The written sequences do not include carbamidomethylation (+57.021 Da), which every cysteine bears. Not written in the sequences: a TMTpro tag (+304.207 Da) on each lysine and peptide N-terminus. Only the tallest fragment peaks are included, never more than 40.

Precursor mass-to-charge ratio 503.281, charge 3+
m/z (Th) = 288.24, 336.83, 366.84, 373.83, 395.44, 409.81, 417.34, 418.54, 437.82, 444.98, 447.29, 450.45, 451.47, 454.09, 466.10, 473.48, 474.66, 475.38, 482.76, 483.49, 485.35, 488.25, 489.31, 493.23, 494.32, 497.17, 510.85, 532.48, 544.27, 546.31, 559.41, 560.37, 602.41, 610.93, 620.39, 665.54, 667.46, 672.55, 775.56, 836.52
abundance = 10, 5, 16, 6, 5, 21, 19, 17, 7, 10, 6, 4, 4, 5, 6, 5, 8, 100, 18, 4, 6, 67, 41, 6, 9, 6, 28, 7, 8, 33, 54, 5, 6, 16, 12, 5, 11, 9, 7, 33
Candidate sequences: {"ESVSELAAEIR": "almost certain"}
Intensity explained: 70%; Backbone bonds with an ion: 8 of 10; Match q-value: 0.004; Source protein: PadR family transcriptional regulator (DEJ50_22020, A0A5P2D4L5); Protein's organism: Streptomyces venezuelae; Neutral mass: 1506.821 Da; Stretches of unproven order: E1-S2, S4-E5
Matched peaks: y2 (288.24); y6^2 (336.83); b5-H2O^2 (409.81); y3 (417.34); y8^2 (444.98); b6^2 (475.38); y9-H2O^2 (485.35); y4 (488.25); y9^2 (494.32); b7^2 (510.85); b8^2 (546.31); y5 (559.41); y5 M+1 (560.37); b9^2 (610.93); b3 (620.39); b10^2 (667.46); y6 (672.55); b5 (836.52)

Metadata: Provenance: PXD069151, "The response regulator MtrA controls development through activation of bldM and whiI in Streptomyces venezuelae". Species sampled: Streptomyces venezuelae. The study asks how the response regulator MtrA controls development in Streptomyces venezuelae, whose deletion mutant is bald on R2YE but sporulates on MYM agar. Wild-type and mtrA deletion strains were grown on MYM or R2YE (without glucose) agar and compared by TMT-multiplexed proteomics. Experimental condition: strain: NRRL B-65442; material: mycelium from agar colonies; time: 5 days; mixed channels: wild type and mtrA deletion, each on MYM agar and R2YE agar; genome: NZ_CP018074.1. Proteolytic enzyme: trypsin. The instrument in this experiment was Orbitrap Eclipse; ions were fragmented by CID. Fragments were measured at unit resolution, so match them within 0.5 m/z.